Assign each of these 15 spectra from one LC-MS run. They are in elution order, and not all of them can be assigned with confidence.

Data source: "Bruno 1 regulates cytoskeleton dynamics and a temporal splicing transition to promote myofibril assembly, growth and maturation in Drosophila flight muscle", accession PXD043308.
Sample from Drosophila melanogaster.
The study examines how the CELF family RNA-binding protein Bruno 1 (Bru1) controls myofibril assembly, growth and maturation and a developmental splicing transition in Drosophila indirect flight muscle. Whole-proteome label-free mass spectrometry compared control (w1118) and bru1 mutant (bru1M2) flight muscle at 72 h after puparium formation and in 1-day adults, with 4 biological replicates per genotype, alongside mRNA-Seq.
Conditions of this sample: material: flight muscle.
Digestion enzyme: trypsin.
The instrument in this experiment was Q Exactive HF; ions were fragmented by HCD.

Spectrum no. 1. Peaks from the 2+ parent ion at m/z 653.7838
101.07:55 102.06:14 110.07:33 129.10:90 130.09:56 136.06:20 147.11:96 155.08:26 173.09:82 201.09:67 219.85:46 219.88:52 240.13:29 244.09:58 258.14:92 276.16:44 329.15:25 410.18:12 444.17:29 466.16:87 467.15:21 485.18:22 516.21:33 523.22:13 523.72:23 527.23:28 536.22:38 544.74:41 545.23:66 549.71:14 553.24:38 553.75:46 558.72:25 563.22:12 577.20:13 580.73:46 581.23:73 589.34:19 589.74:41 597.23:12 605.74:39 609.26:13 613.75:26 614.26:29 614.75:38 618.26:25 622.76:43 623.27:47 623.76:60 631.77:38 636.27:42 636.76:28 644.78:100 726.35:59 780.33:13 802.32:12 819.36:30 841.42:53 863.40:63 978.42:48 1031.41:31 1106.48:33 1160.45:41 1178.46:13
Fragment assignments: nothing assigned
Candidate: no confident match

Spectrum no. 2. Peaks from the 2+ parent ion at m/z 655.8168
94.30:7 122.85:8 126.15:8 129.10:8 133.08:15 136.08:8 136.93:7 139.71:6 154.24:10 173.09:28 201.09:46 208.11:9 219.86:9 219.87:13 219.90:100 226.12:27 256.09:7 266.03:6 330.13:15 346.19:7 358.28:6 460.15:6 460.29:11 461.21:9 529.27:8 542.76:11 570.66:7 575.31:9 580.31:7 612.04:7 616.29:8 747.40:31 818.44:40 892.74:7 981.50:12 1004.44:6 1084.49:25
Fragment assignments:
129.10  y1-H2O
136.08  imm(Y)
173.09  a2
201.09  b2
330.13  b3
460.29  y3
575.31  y4
747.40  y6
818.44  y7
981.50  y8
Candidate: AEEYATADK(cam)QK (more likely than not, 70%); else anything else (less likely, 30%)

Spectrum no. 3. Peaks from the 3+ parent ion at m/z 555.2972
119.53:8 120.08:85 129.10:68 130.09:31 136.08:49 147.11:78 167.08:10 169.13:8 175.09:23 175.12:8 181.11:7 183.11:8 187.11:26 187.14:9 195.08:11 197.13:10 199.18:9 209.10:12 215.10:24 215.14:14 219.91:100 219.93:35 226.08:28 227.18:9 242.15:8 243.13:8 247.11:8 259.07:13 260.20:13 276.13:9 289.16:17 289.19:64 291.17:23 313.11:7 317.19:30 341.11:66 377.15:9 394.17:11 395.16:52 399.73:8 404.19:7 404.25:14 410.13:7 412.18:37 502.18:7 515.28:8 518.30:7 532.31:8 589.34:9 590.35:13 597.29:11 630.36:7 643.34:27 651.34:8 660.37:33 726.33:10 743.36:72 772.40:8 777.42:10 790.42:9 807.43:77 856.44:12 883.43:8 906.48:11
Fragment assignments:
120.08  imm(F)
129.10  y1-H2O
130.09  y1-NH3
147.11  y1
291.17  y3
404.19  int(FQQ)
404.25  y4
502.18  int(EENE)
515.28  y5-NH3
532.31  y5
597.29  b5-NH3
643.34  y6-NH3
660.37  y6
726.33  b6-NH3
743.36  b6
790.42  y7-NH3
807.43  y7
856.44  b7
Candidate: KLEENEIFQQLGSK selected as M+1 (almost certain, 99%)

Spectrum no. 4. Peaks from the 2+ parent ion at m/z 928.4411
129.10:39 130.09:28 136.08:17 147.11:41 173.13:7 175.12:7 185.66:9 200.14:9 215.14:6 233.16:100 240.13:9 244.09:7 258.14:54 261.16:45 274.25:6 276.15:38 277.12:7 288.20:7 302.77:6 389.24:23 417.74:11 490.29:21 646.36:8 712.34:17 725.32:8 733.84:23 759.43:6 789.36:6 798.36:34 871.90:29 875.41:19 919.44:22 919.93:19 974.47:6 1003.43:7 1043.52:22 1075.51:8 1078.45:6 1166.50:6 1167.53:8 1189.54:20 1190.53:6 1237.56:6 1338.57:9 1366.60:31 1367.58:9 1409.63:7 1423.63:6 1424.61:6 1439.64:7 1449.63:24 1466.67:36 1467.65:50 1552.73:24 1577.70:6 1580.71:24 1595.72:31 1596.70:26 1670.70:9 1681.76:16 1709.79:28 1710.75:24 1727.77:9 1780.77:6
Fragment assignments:
129.10  y1-H2O
130.09  y1-NH3
136.08  imm(Y)
147.11  y1
215.14  int(TL)
233.16  a2
244.09  int(EGG)
258.14  y2-H2O
261.16  b2
276.15  y2
277.12  int(FE)
389.24  y3
490.29  y4
712.34  y6
725.32  y13-NH3++
733.84  y13++
789.36  y14-H2O++
798.36  y14++
871.90  y15++
875.41  y7
919.44  parent-H2O++
919.93  parent-NH3++
974.47  y8
1075.51  y9
1366.60  b12
1409.63  y12
1439.64  a13
1449.63  b13-H2O
1466.67  y13
1467.65  b13
1552.73  a14
1577.70  y14-H2O
1580.71  b14
1595.72  y14
1681.76  a15
1709.79  b15
Candidate: LFEGGYNTVYAETLEK, carrying a sodium ion in place of a proton (+21.982 Da) at an undetermined site (highly likely, 90%)

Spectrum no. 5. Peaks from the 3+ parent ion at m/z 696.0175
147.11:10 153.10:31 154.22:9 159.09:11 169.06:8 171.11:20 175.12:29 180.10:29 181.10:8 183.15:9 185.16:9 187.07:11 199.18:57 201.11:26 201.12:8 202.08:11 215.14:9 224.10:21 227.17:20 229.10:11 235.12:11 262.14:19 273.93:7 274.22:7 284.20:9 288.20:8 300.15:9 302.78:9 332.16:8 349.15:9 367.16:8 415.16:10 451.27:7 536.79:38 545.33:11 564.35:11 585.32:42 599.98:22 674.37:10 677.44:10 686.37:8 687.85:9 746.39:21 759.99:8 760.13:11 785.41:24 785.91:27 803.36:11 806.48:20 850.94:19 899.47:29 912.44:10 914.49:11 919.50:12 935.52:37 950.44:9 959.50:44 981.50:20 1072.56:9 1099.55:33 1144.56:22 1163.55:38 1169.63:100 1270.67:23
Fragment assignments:
169.06  b2-H2O
175.12  y1
187.07  b2
288.20  y2
300.15  int(GEL)
367.16  b4-H2O
415.16  int(PMGE)
451.27  y3
536.79  y8++
564.35  y4
585.32  y9++
599.98  y15+++
677.44  y5
785.41  y13++
785.91  y13++ iso1
806.48  y6
850.94  y14++
899.47  y15++
935.52  y7
1169.63  y9
Candidate: EGTPMGELTPHEEILYLR selected as M+1 (almost certain, 99%)

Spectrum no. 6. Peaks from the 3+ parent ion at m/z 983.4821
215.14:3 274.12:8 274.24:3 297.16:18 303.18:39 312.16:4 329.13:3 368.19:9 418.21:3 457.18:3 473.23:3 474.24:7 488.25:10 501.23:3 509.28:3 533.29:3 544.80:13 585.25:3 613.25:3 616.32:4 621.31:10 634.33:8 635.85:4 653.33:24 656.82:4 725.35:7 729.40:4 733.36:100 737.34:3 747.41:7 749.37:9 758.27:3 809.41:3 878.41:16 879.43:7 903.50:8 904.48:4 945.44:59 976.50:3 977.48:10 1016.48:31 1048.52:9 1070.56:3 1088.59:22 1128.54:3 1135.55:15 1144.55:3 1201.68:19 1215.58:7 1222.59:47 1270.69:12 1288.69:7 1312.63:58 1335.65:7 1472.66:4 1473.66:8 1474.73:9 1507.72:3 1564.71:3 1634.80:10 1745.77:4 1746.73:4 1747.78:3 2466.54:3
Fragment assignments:
215.14  int(TI)
274.12  int(SW)
297.16  int(PAQ)
303.18  y2
329.13  int(C(cam)PA)
368.19  int(PAQA)
418.21  y3
457.18  int(C(cam)PAQ)
473.23  y8++
509.28  b10++
533.29  b5
544.80  b11++
616.32  b6-H2O
634.33  b6
635.85  b13-H2O++
656.82  y12++
729.40  b7-H2O
733.36  y6
747.41  b7
809.41  b15-NH3++
903.50  b9
945.44  y8
1016.48  y9
1070.56  b11-H2O
1088.59  b11
1144.55  y10
1201.68  b12
1215.58  y11
1270.69  b13-H2O
1288.69  b13
1312.63  y12
1472.66  y13
1473.66  y13 iso1
1634.80  b15
1745.77  y15
Candidate: IPNAHTIGVNAISWC(cam)PAQAPDPAFDQR selected as M+2 (almost certain, 99%)

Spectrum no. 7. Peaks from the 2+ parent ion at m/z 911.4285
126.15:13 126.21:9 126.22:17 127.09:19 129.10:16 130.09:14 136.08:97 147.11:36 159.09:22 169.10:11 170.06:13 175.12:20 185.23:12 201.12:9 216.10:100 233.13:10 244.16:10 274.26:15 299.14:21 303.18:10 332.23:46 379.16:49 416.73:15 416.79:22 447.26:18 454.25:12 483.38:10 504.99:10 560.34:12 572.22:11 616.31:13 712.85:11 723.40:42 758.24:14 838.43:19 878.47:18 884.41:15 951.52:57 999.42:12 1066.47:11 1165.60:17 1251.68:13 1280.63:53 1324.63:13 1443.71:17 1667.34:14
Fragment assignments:
129.10  y1-H2O
130.09  y1-NH3
136.08  imm(Y)
147.11  y1
216.10  b2
332.23  y2
379.16  b3
447.26  y3
560.34  y4
723.40  y5
838.43  y6
951.52  y7
1165.60  y9
1280.63  y10
1443.71  y11
Candidate: TNYYDDVIDYIDK(cam)K (more likely than not, 75%); else anything else (less likely, 25%)

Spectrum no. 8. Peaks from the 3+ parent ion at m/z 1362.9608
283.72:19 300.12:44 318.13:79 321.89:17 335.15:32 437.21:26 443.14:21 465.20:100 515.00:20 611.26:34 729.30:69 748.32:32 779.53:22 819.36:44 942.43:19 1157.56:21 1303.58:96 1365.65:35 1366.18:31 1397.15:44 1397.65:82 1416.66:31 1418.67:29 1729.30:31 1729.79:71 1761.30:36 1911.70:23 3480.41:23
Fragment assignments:
300.12  b3-H2O
318.13  b3
335.15  y2
437.21  a4
465.20  b4
611.26  y4
748.32  y5
819.36  y6
1303.58  y11
1397.15  y24++
1397.65  y24++ iso1
1416.66  y12
1729.30  b32-NH3++
1729.79  b32-NH3++ iso1
1761.30  y31++
Candidate: STEFVPDDDTGKPPEFITSPFDM(ox)VIGENALAHFEC(cam)R selected as M+2 (highly likely, 90%)

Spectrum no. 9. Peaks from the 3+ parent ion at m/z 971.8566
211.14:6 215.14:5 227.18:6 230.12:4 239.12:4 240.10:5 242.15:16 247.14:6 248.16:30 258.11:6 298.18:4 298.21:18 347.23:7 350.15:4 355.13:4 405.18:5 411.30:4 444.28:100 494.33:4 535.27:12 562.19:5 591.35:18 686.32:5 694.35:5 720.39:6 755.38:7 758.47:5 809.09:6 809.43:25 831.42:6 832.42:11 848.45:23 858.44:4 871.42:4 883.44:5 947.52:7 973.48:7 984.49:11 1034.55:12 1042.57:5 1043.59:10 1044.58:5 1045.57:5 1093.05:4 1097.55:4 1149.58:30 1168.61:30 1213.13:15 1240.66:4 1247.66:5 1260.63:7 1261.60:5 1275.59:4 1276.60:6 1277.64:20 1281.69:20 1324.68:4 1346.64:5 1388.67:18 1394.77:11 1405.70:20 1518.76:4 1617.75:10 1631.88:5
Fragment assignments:
215.14  int(LT)
227.18  int(IL)
230.12  int(TQ)
240.10  int(QE-H2O)
242.15  int(IQ)
248.16  y2
258.11  int(QE)
298.18  int(PVT)
298.21  b3
347.23  y3
405.18  int(QEF)
411.30  b4
444.28  y4
494.33  b5-H2O
591.35  y5
694.35  y12-H2O++
720.39  y6
831.42  y7-NH3
848.45  y7
947.52  y8
1034.55  y9
1149.58  y10
1168.61  b11
1277.64  y11
1281.69  b12
1388.67  y12-NH3
1394.77  b13
1405.70  y12
1518.76  y13
1631.88  y14
Candidate: IAILTQGC(cam)DPVLLIQQDSVQEFPVTK selected as M+1 (almost certain, 99%)

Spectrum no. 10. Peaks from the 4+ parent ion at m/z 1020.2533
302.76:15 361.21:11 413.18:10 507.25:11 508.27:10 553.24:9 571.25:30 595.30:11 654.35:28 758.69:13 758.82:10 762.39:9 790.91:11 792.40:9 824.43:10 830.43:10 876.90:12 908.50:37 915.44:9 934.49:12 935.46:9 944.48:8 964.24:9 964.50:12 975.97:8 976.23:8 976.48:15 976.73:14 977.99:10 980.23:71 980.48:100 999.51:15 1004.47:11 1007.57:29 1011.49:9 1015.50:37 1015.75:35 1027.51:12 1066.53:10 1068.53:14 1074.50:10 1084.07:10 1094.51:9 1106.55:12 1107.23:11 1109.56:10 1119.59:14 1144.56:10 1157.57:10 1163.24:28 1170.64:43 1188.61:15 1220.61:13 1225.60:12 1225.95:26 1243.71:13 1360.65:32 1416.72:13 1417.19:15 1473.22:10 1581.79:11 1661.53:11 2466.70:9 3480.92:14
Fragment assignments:
361.21  y3
508.27  y4
571.25  b6-H2O
595.30  y5
654.35  y11++
762.39  y13++
790.91  y14++
792.40  y22+++
830.43  y23+++
908.50  y8
934.49  y17++
977.99  y18++
980.23  y36++++
980.48  y36++++ iso1
1007.57  y9
1015.50  parent-NH3++++
1015.75  parent-NH3++++ iso1
1027.51  y19++
1068.53  y29+++
1084.07  y20++
1119.59  y21++
1163.24  y32+++
1170.64  y10
1416.72  y26++
Candidate: GTPM(ox)SVGNLEEIIDDNHAIVSTSVGSEHYVSILSFVDK selected as M+2 (more likely than not, 70%); else GTPM(ox)SVGNLEEIIDDN(deam)HAIVSTSVGSEHYVSILSFVDK selected as M+1 (less likely, 20%)

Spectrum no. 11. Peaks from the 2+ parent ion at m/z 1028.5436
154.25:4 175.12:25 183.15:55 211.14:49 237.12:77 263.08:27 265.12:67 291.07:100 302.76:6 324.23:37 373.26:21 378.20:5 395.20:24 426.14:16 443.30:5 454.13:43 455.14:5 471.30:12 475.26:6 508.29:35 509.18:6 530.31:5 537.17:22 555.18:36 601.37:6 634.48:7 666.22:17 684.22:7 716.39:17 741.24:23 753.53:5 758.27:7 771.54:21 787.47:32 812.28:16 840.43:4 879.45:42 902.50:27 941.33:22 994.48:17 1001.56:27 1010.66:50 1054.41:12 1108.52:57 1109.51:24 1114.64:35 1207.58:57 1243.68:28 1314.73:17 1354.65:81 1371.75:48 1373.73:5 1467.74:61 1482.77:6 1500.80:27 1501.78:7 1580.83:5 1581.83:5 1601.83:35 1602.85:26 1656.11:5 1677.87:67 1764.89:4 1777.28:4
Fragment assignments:
175.12  y1
237.12  a2
265.12  b2
324.23  int(LPI)
378.20  b3
471.30  int(PILF)
475.26  b4
530.31  y4
716.39  y5
879.45  y6
994.48  y7
1108.52  y8
1207.58  y9
1354.65  y10
1467.74  y11
1580.83  y12
1581.83  y12 iso1
1677.87  y13
Candidate: TYLPILFVNDYWNLQR selected as M+1 (almost certain, 99%)

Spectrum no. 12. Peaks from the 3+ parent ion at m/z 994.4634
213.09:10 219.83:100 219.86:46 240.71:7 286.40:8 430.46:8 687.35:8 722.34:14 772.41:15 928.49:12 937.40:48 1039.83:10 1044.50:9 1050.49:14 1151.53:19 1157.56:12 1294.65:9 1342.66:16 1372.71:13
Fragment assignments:
687.35  b6
928.49  b8
937.40  y9
1050.49  y10
1151.53  y11
Candidate: LAQM(ox)NILQYATESMAFTISQNMDAGSK selected as M+2 (about even, 50%); else LAQM(ox)NILQ(deam)YATESMAFTISQNMDAGSK selected as M+1 (less likely, 10%); else anything else (about even, 40%)

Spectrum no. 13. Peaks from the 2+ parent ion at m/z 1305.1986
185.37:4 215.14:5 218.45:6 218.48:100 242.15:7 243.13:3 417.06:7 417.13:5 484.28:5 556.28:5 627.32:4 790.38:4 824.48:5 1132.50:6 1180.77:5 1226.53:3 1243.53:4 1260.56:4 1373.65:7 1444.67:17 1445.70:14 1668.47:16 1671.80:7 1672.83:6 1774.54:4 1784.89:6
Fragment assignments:
215.14  a2
243.13  b2
484.28  b4
556.28  y4
627.32  y5
790.38  y6
824.48  b7
1132.50  y9
1243.53  y10-NH3
1260.56  y10
1373.65  y11
1444.67  y12
1671.80  y14
1784.89  y15
Candidate: ELIQLNLLNIALQNNNYADFFK selected as M+1 (almost certain, 99%)

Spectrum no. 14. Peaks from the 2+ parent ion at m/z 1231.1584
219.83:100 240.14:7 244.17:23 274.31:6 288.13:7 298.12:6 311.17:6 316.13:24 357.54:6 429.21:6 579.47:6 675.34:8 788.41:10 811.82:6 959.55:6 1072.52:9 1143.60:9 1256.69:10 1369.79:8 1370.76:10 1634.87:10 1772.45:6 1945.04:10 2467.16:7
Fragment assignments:
240.14  int(PAA)
244.17  y2
288.13  a2
298.12  b2-H2O
311.17  int(PAAA)
316.13  b2
429.21  b3
675.34  y6
788.41  y7
1072.52  b10-H2O
1143.60  y10
1256.69  y11
1369.79  y12
Candidate: EWISPAAATYIINQLLTSQDPK selected as M+2 (highly likely, 90%)

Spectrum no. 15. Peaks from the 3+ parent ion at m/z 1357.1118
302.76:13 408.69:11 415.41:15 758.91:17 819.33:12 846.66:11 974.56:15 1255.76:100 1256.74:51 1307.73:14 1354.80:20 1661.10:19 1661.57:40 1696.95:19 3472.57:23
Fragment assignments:
974.56  y10
1255.76  y13
1307.73  b12
1354.80  y14
1696.95  y17
Candidate: GRPEGLPM(ox)QLLVVVSPLVELQVQDVVPAITIGIGSASLR selected as M+2 (about even, 60%); else anything else (about even, 40%)